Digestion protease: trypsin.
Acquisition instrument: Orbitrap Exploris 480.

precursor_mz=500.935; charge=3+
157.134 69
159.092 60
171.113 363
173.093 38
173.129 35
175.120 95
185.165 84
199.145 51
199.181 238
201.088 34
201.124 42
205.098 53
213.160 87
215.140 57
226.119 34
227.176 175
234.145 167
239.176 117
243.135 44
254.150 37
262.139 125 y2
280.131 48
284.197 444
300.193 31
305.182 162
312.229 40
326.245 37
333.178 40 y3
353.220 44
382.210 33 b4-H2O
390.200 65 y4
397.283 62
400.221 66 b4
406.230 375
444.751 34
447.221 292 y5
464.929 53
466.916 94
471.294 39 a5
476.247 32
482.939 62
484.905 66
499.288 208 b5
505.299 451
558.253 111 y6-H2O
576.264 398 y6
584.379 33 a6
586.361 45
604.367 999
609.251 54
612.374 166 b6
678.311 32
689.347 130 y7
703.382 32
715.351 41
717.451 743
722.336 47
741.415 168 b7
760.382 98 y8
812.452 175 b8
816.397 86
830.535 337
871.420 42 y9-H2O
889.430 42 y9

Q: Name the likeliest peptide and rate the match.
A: KVGDVLEAIEGGADK (prob. 99%)
Apparently also in the isolation window: GLLLVVTASK (2+, m/z 500.82): b2 171.113, y2 234.145, b3 284.197, y3 305.182, b4 397.283, y4 406.230, y5 505.299, y6 604.367, y7 717.451, y8 830.535